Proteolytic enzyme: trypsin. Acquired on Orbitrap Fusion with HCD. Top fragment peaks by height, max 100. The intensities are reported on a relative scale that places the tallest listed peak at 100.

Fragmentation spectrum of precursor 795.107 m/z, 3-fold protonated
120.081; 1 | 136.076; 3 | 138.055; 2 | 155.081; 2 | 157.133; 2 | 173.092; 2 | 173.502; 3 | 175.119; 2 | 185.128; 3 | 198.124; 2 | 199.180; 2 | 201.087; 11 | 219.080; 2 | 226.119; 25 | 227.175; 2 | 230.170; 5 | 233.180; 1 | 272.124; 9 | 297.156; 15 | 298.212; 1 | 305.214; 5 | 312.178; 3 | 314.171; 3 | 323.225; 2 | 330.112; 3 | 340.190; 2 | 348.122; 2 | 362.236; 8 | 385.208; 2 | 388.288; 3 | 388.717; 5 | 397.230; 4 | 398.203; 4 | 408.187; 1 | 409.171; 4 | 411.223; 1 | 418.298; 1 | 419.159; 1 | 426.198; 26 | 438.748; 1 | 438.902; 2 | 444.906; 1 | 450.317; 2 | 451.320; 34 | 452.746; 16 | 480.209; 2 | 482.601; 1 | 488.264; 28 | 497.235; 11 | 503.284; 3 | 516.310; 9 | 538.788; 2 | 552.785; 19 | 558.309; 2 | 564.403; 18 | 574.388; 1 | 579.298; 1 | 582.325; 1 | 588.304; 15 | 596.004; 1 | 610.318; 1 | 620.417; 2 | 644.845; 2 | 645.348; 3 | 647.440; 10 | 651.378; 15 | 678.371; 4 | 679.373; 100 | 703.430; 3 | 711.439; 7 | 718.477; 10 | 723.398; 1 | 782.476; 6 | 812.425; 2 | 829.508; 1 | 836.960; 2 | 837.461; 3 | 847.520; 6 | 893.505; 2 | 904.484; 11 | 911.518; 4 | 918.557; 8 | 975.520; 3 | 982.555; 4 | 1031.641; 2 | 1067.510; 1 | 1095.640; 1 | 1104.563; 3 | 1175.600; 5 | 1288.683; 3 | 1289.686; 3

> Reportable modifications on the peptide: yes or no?
Yes, this peptide carries a TMTpro tag on the N-terminus, oxidation on M15 and a TMTpro tag on K17.

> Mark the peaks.
451.320	y1
564.403	y2
711.439	y3
782.476	y4
911.518	y5
982.555	y6
1095.640	y7
362.236	b1
516.310	b3
679.373	b4
904.484	b6
975.520	b7
1104.563	b8
1175.600	b9
1288.683	b10
647.440	y3-CH4SO
718.477	y4-CH4SO
847.520	y5-CH4SO
893.505	y5-H2O
918.557	y6-CH4SO
1031.641	y7-CH4SO
651.378	a4
272.124	internal AEA
297.156	internal PQA
298.212	internal ALL
314.171	internal EAL
330.112	internal EAM[Oxidation]-H2O
348.122	internal EAM[Oxidation]
385.208	internal AEAL
419.159	internal AEAM[Oxidation]
426.198	internal PQAE
497.235	internal PQAEA
610.318	internal PQAEAL
136.076	imm(Y)
305.214	cleaved tag
1289.686	b10 isotope

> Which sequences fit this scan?
1) [TMTpro]-GPGYPQAEALLAEAM[Oxidation]LK[TMTpro]	0.99

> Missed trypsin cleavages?
No missed cleavages.

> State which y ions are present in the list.
y1, y2, y3, y4, y5, y6 and y7.